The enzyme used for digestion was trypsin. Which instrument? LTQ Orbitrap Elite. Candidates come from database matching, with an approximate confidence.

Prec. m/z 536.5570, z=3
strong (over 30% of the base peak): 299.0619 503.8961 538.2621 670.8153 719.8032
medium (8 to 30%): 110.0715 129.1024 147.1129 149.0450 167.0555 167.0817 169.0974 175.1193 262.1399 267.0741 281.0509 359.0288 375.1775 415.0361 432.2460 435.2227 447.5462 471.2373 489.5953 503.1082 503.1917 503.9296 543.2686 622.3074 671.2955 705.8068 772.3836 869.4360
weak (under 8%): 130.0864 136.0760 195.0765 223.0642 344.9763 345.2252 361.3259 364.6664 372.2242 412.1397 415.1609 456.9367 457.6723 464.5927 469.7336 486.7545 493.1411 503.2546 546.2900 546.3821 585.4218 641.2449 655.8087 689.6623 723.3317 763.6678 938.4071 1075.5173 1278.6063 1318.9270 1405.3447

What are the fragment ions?
147.1129 (y1+), 262.1399 (y2+), 432.2460 (y4+), 546.2900 (y5+), 772.3836 (y7+), 869.4360 (y8+), 435.2227 (y8++), 671.2955 (y12++), 267.0741 (b2+), 129.1024 (y1-H2O+), 130.0864 (y1-NH3+), 469.7336 (y9-H3PO4++), 1075.5173 (y10-H3PO4+), 538.2621 (y10-H3PO4++), 622.3074 (y12-H3PO4++), 705.8068 (y13-H3PO4++), 169.0974 (b2-H3PO4+), 641.2449 (b6-H3PO4+), 503.8961 (prec-H3PO4+++), 110.0715 (Imm-H)

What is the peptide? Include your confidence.
VS(+79.97)PAHS(+79.97)PPENGLDK
Assignment confidence: very high

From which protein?
Transducin-like enhancer protein 3 (Tle3, Q08122), residues 262 to 275.

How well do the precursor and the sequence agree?
Referenced to the computed m/z of 536.5549, the error is +3.9 ppm.

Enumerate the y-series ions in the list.
y1, y2, y4, y5, y7, y8 and y12.